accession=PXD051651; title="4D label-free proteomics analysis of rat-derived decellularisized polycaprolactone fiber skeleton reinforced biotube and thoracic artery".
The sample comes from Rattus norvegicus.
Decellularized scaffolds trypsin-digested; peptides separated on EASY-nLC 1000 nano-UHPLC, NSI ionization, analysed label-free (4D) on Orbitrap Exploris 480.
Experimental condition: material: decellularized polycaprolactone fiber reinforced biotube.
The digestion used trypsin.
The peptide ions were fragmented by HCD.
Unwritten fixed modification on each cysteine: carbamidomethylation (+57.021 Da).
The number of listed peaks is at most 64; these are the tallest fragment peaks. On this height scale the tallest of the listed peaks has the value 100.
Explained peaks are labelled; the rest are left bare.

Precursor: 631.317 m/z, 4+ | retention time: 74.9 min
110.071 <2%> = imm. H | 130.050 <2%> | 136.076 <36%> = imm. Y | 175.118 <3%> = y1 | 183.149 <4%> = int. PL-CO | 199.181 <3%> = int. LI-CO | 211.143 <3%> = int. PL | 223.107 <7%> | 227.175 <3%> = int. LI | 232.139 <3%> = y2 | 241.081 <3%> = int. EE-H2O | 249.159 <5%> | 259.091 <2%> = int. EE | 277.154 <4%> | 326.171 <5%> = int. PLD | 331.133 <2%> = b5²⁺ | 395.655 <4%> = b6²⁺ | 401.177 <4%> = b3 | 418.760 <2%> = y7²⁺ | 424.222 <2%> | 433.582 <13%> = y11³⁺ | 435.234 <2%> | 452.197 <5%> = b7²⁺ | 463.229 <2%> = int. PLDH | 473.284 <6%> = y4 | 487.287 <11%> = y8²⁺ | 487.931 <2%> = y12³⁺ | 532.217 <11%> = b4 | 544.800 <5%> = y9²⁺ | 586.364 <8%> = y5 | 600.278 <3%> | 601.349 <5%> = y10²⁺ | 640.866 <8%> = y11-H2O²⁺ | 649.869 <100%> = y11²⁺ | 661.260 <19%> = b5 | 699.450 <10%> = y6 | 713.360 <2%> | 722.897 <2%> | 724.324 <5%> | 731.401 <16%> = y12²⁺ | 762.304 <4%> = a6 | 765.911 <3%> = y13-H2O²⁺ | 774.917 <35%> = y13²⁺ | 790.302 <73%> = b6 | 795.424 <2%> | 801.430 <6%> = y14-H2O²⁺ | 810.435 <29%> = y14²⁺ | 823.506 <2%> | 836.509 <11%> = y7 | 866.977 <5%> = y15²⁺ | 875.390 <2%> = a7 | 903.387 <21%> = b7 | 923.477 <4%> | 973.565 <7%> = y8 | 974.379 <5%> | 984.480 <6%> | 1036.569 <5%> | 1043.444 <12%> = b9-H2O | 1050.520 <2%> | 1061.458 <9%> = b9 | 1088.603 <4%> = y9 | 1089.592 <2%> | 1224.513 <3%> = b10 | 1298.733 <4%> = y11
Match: RDEMEELASYPLDHHLIQLGR
Estimated probability: 99%
Lower-ranked matches: -
Mods: none | Elemental formula: C109H172N32O35S | Backbone bonds with an ion: 17 of 20 | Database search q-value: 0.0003 | Measured neutral mass: 2521.239 Da | Order taken from the database: R1-E3, Q18-L19